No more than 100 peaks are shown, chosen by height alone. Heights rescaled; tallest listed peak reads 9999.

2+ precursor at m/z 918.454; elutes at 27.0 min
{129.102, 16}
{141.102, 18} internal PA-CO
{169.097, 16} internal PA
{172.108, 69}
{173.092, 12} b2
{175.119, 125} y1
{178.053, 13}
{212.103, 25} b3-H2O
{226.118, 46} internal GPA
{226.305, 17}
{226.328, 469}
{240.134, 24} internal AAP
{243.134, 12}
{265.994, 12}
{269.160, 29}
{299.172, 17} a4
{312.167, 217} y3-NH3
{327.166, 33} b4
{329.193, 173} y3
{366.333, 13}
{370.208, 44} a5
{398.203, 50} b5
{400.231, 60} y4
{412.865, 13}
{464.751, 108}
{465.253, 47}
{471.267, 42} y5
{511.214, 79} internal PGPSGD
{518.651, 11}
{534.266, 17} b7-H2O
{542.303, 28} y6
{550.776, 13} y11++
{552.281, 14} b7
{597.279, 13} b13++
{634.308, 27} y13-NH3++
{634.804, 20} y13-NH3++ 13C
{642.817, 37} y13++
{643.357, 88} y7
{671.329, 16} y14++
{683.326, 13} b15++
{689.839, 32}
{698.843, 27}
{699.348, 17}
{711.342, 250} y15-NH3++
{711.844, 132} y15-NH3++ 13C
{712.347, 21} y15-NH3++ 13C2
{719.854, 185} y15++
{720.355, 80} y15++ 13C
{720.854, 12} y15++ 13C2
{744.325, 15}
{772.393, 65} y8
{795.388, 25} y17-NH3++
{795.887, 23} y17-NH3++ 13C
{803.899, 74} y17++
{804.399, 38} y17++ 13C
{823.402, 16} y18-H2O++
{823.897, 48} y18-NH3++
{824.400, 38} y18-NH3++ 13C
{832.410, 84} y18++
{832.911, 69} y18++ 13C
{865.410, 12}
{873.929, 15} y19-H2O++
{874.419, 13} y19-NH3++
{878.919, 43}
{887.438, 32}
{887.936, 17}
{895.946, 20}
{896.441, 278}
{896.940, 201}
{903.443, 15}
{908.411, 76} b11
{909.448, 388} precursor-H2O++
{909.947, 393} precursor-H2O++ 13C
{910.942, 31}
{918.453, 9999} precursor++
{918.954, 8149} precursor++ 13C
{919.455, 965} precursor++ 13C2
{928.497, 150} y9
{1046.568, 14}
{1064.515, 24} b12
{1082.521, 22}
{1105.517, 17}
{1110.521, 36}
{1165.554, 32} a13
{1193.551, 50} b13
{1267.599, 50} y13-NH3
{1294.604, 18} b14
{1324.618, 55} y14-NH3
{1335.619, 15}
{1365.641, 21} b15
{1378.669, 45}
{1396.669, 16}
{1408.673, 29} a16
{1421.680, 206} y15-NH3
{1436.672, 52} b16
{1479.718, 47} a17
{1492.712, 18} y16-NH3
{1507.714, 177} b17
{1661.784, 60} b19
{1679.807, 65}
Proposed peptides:
#1 ATGPAPGPSGDRETAAAPGR, probability 0.99
PTMs: none | Calculated mass: 1834.8922 Da | Explained intensity: 93% | Cleavages seen: 15 of 19 | Protein: Microtubule-associated protein 6 (Map6, Q63560) | Position in protein: 78-97

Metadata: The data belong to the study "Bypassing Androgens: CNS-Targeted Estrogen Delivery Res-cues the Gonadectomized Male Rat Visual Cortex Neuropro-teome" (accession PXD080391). The sample under study is from Rattus norvegicus. The sample: strain: Brown Norway; material: visual cortex. Enzymatic digestion was performed using trypsin. Data acquired on Orbitrap Exploris 480.